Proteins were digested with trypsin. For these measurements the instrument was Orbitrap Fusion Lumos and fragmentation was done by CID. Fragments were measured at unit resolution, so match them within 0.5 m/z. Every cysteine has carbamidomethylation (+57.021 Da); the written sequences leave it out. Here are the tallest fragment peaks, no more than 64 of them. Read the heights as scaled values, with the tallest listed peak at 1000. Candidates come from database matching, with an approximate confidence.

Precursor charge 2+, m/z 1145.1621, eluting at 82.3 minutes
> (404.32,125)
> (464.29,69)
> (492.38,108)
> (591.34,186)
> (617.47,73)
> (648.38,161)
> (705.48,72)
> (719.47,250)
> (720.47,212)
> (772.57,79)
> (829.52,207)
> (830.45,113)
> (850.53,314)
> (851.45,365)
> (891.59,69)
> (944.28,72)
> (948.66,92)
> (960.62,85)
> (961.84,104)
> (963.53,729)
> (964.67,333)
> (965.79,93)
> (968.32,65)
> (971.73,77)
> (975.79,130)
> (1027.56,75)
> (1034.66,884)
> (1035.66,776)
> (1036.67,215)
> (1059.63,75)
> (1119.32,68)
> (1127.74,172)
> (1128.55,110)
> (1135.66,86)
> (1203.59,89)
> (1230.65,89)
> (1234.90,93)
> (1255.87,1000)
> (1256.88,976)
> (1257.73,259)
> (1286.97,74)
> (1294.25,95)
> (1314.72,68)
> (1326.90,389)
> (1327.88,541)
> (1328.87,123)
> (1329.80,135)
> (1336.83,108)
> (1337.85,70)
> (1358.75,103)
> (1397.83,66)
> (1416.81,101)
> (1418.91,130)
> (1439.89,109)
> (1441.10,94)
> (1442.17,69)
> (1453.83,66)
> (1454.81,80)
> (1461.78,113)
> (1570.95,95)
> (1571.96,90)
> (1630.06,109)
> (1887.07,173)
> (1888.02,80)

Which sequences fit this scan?
[Gln->pyro-Glu]-QPLAVVGAMLAPVVMGGVLVGTVK 0.99

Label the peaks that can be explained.
y4+ (404.32), a5+ (464.29), b5+ (492.38), b6+ (591.34), b7+ (648.38), b8+ (719.47), y8+ (772.57), y9+ (829.52), y9+ isotope (830.45), b9+ (850.53), y10+ (960.62), b10+ (963.53), b10+ isotope (964.67), y21-H2O++ (975.79), b11+ (1034.66), y11+ (1059.63), b13+ (1230.65), y13+ (1255.87), y13+ isotope (1256.88), y14+ (1326.90), b14+ (1329.80), y15+ (1439.89), y16+ (1570.95), y16+ isotope (1571.96)